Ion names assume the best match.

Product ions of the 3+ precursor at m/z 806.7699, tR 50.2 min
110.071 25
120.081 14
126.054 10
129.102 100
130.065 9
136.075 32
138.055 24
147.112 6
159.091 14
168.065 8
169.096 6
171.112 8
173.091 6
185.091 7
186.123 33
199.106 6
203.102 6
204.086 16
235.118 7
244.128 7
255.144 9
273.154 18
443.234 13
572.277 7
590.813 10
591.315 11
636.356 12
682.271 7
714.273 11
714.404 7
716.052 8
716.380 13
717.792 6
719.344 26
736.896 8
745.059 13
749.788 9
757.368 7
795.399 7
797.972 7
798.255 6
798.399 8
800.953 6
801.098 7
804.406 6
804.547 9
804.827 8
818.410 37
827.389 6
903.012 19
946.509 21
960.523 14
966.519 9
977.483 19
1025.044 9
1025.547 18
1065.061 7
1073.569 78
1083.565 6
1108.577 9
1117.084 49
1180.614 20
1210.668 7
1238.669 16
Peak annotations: 1073.569 -> y18++ | 1117.084 -> y19++ | 818.410 -> y7 | 186.123 -> b2 | 719.344 -> y6 | 110.071 -> imm H | 946.509 -> y8 | 1180.614 -> y10 | 903.012 -> y15++ | 1025.547 -> y17++ isotope | 273.154 -> b3 | 1238.669 -> b11 | 120.081 -> imm F | 960.523 -> y16++ | 745.059 -> y19+++ | 443.234 -> y4 | 716.380 -> y18+++ isotope | 591.315 -> y10++ isotope | 590.813 -> y10++ | 1025.044 -> y17++ | 255.144 -> b3-H2O | 716.052 -> y18+++ | 736.896 -> b13++ | 1210.668 -> a11 | 185.091 -> int(SP) | 235.118 -> int(PH) | 1065.061 -> b19-H2O++ | 572.277 -> y5 | 1083.565 -> y9 | 169.096 -> b2-NH3
Peptide: GKSPEDLERLLPHKVFEGNRP (confidence 99%)
Mods: none | Formula: C107H172N32O32 | Monoisotopic mass: 2417.2815 Da | Taxon: Homo sapiens | Neutral mass: 2417.288 Da | Order not fixed by the main ion series: G1-K2, L7-L11, G18-P21

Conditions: Sample source (organism): Homo sapiens. Conditions of this sample: material: tumor tissue; clinical group: clear cell renal cell carcinoma; extract: HLA class II peptides (Tü39 and L243 immunoprecipitation). No enzymatic digestion preceded the measurement of these peptides. For these measurements the instrument was LTQ Orbitrap and fragmentation was done by HCD.